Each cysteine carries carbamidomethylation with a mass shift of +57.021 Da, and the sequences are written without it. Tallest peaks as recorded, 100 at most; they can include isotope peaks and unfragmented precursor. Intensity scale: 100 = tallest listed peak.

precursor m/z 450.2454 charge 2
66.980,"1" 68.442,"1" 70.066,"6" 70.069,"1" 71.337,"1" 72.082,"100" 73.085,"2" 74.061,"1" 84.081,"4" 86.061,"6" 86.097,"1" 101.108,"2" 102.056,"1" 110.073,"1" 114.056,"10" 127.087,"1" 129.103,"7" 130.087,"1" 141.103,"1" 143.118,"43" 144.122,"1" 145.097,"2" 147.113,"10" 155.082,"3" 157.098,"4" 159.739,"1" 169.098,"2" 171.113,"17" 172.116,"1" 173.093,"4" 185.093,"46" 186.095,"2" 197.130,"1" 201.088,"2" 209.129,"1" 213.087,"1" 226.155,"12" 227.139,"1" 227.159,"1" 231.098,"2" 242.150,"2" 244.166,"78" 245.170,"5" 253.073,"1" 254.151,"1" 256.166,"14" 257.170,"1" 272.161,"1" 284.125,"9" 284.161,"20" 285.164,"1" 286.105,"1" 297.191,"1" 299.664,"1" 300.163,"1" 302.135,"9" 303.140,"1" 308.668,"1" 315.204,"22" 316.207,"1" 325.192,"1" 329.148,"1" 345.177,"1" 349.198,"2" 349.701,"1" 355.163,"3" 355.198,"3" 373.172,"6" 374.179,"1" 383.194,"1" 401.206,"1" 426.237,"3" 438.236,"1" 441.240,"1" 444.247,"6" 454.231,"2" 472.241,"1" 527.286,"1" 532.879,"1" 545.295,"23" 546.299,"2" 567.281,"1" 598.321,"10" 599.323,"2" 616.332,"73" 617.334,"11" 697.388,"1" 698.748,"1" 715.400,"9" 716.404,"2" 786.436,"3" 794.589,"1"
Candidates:
  (+42.01)-AAVATEAPK (99%)
PTMs: acetylation on the N-terminus; Chemical formula: C39H66N10O14; Calculated monoisotopic mass: 898.4760 Da; Precursor mass error: +0.3 ppm; Share of listed intensity explained: 97%; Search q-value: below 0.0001; Source protein: Uncharacterized protein (FUG_LOCUS431643, A0A2H3FS21); Location: 2-10; Protein's organism: Gibberella zeae; Measured neutral mass: 898.476 Da; Residues whose order the peaks leave open: none
Fragment ions:
147.113 y1
244.166 y2
315.204 y3
444.247 y4
545.295 y5
616.332 y6
308.668 y6++
715.400 y7
786.436 y8
114.056 b1
185.093 b2
284.161 b3
355.198 b4
129.103 y1-H2O
130.087 y1-NH3
226.155 y2-H2O
227.139 y2-NH3
297.191 y3-H2O
426.237 y4-H2O
527.286 y5-H2O
598.321 y6-H2O
299.664 y6-H2O++
697.388 y7-H2O
349.198 y7-H2O++
438.236 b5-H2O
567.281 b6-H2O
86.061 a1
157.098 a2
256.166 a3
441.240 precursor-H2O++
141.103 AP-CO internal
143.118 AV-CO internal
145.097 AT-CO internal
155.082 AT-H2O internal
169.098 AP internal
171.113 AV internal
173.093 AT internal
201.088 EA internal
213.087 TE-H2O internal
231.098 TE internal
242.150 AVA internal
254.151 VAT-H2O internal
272.161 VAT internal
284.125 ATE-H2O internal
302.135 ATE internal
373.172 ATEA internal
401.206 VATE internal
70.066 imm. P
72.082 imm. V
74.061 imm. T
84.081 imm. K-NH3
101.108 imm. K
102.056 imm. E
73.085 imm. V 13C
144.122 AV-CO internal 13C
172.116 AV internal 13C
186.095 b2 13C
227.159 y2-H2O 13C
245.170 y2 13C
257.170 a3 13C
285.164 b3 13C
300.163 y6-H2O++ 13C
303.140 ATE internal 13C
316.207 y3 13C
349.701 y7-H2O++ 13C
374.179 ATEA internal 13C
546.299 y5 13C
599.323 y6-H2O 13C
617.334 y6 13C
716.404 y7 13C

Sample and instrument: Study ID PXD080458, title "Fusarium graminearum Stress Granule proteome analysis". Species: Fusarium graminearum. Conditions of this sample: extract: stress granule-enriched fraction. Proteins were subjected to digestion with trypsin. Instrument used: Q Exactive.